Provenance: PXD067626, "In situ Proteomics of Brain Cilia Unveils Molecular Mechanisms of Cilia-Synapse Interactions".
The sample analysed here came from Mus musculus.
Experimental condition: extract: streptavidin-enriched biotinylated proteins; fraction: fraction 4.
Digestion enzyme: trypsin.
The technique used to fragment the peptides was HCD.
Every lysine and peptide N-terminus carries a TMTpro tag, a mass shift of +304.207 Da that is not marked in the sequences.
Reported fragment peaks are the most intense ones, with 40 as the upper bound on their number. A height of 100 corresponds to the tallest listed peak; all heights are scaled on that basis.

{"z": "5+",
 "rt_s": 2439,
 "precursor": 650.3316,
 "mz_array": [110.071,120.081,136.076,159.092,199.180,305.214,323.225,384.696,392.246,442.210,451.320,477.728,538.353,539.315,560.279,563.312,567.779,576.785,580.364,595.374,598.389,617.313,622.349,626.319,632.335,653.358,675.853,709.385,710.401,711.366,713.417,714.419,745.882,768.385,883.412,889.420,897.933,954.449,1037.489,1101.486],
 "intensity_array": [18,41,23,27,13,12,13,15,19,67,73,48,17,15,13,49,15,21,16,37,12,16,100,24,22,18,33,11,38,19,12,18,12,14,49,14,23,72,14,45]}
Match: LHDEDHTVVASNN[+0.9840]GPAFTVEVDGSK, likely, 70% / LHDEDHTVVASN[+0.9840]NGPAFTVEVDGSK, long shot, 15%
Positional isomers that this scan does not fully resolve.
From protein: Propionyl-CoA carboxylase alpha chain, mitochondrial (Pcca, Q91ZA3)
Position in protein: 561-585
Organism: Mus musculus
Assigned peaks for the first candidate: H immonium at 110.071 | F immonium at 120.081 | tag ion at 305.214 | y1 at 451.320 | y2 at 538.353 | b7-18(2+) at 567.779 | b7(2+) at 576.785 | y3 at 595.374 | b8-18(2+) at 617.313 | b8(2+) at 626.319 | b9(2+) at 675.853 | y4 at 710.401 | b10(2+) at 711.366 | b11-18(2+) at 745.882 | b14-17(2+) at 889.420 | b14(2+) at 897.933